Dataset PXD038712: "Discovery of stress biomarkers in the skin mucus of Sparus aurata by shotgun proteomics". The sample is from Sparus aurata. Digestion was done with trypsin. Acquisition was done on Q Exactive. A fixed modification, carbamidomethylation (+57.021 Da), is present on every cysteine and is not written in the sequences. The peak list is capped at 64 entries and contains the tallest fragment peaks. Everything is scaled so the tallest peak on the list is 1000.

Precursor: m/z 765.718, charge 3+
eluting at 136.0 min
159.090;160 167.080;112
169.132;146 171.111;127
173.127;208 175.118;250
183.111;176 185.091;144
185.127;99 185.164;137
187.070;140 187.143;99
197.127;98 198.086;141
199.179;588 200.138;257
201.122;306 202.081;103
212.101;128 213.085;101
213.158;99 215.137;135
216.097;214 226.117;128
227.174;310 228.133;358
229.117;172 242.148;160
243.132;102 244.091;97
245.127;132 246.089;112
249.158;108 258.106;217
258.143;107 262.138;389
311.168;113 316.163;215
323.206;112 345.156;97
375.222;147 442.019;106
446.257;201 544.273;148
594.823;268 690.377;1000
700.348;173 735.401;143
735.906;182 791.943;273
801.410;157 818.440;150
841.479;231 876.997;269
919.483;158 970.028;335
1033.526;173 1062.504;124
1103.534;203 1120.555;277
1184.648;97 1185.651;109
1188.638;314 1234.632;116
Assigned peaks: 262.138 y2, 375.222 y3, 446.257 y4, 690.377 y6, 818.440 y7, 919.483 y8, 1033.526 y9, 1120.555 y10, 227.174 b2, 700.348 b7, 1062.504 b10, 801.410 y7-NH3, 1103.534 y10-NH3, 199.179 a2, 258.143 int. LGS, 316.163 int. PFA, 544.273 int. PFAID
Proposed sequence: LLGSEAEFSQLSNTQPFAIDK, 0.90
Modifications: none; Calculated monoisotopic mass: 2294.1430 Da; Matched intensity: 37%; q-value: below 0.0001; Protein: Angiotensinogen (AGT, A0A671TR53); Protein positions: 385-405; Neutral mass: 2294.132 Da; Order taken from the database: G3-E7, F8-Q10, P16-F17, D20-K21